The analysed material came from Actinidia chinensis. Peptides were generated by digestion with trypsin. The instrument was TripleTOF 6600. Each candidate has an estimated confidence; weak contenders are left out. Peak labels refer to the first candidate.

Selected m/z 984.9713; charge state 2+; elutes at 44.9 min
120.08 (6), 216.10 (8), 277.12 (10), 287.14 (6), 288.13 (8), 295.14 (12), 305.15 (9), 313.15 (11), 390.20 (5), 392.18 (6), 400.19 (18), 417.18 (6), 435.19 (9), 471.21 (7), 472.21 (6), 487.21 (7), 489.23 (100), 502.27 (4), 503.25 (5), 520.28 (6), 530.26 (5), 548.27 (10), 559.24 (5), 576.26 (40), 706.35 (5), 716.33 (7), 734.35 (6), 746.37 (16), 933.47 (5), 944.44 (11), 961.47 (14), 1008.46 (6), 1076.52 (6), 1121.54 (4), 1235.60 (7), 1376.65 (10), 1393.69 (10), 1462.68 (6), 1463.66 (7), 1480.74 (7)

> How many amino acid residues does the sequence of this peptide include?
Length: 18 residues.

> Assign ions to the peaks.
120.08 imm(F), 216.10 int SQ, 277.12 int FE, 287.14 y3-H2O, 288.13 b3-H2O, 305.15 y3, 313.15 int PSQ, 390.20 int FEL, 392.18 y4, 400.19 int SPSQ, 417.18 b4-H2O, 435.19 b4, 471.21 y5-H2O, 472.21 y5-NH3, 489.23 y5, 530.26 b5-H2O, 548.27 b5, 559.24 y6-NH3, 576.26 y6, 706.35 a6, 716.33 b6-H2O, 734.35 b6, 746.37 y8, 944.44 b8-NH3, 961.47 b8, 1008.46 y10, 1076.52 b9, 1121.54 y11, 1235.60 y12, 1376.65 b12-NH3, 1393.69 b12, 1462.68 b13-H2O, 1463.66 b13-NH3, 1480.74 b13

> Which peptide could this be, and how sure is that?
GTFELWNLDFGLSPSQSA
Confidence: almost certain, 99%

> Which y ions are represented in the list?
y3, y4, y5, y6, y8, y10, y11 and y12.

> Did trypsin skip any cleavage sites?
Zero missed sites.

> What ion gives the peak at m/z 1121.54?
Identity of m/z 1121.54: y11 - the last 11 residues (LDFGLSPSQSA), charge 1+.

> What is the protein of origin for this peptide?
Carbonic anhydrase (CEY00_Acc32822, A0A2R6P3H7), residues 273 to 290; it is shared, with other genes numbering 1.